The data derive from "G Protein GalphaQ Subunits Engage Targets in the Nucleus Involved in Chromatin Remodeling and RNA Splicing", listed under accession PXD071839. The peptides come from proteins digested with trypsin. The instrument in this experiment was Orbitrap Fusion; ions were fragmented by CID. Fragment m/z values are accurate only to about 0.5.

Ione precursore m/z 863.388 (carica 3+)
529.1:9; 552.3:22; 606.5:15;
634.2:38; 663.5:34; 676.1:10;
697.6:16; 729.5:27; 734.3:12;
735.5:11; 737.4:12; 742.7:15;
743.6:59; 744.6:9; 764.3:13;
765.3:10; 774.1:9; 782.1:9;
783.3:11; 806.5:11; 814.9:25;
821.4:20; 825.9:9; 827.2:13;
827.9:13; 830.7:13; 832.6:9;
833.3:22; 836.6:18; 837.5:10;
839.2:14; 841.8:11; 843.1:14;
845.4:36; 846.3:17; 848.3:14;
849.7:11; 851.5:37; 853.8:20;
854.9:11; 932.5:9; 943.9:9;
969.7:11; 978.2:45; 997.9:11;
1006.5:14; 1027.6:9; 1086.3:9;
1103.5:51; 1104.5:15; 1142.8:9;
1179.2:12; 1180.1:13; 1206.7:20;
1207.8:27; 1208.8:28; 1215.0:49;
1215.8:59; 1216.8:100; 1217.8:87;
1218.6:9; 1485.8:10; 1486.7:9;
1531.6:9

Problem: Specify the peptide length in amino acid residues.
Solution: The peptide is 16 residues long.

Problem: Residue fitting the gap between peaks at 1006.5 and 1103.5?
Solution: The gap is 97.0, which matches proline (P), residue mass 97.1.

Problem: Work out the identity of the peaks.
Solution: 552.3 y9(2+), 606.5 b5(2+), 634.2 y5, 663.5 b6(2+), 737.4 b1, 743.6 b7(2+), 978.2 b11(2+), 1006.5 y8, 1103.5 y9, 1104.5 y9 iso1, 1179.2 b14(2+), 1207.8 b15(2+), 1485.8 b7, 1486.7 b7 iso1, 1531.6 y13

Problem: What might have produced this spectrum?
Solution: [+304.2071]-K[+304.2071]C[+57.0215]C[+57.0215]PGNC[+57.0215]PPC[+57.0215]DQNC[+57.0215]GR
Assignment confidence: confident

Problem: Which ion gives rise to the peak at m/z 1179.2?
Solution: That's b14(2+) at m/z 1179.2, in other words the first 14 residues (KCCPGNCPPCDQNC), charge 2+.

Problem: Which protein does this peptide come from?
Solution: NF-X1-type zinc finger protein NFXL1 (NFXL1, Q6ZNB6), residues 484 to 499.

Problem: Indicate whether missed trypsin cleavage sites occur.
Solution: Total missed: 1 (after K1).

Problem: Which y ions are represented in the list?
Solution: y5, y8, y9 and y13.